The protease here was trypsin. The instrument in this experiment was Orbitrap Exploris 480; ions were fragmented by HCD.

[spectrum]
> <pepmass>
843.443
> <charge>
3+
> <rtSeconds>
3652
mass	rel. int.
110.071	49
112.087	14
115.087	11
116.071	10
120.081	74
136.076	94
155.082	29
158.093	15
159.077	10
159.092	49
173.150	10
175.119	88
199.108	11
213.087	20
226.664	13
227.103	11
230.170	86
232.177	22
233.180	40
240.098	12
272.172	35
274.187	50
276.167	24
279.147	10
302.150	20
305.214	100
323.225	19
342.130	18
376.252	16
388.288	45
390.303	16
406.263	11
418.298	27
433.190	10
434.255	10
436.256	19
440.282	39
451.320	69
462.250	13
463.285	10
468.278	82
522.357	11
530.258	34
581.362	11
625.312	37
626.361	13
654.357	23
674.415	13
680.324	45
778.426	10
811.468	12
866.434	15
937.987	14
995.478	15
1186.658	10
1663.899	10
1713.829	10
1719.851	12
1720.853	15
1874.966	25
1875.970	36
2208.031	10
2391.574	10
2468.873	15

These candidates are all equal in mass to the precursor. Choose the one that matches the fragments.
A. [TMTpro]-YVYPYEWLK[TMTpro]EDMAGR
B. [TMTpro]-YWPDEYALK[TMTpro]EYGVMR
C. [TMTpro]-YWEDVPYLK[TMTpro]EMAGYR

B fits best.

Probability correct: 0.99
Peak annotations: 112.09 is Imm-R-17, 136.08 is Imm-Y, 158.09 is y1-17, 159.09 is Imm-W, 175.12 is y1, 305.21 is whole tag, 342.13 is int PDE, 440.28 is a1, 462.25 is y4, 468.28 is b1, 625.31 is y5, 626.36 is a2, 654.36 is b2, 866.43 is b4, 937.99 is y13^2, 995.48 is b5, 1186.66 is y7, 1874.97 is y13, 1875.97 is y13 isotope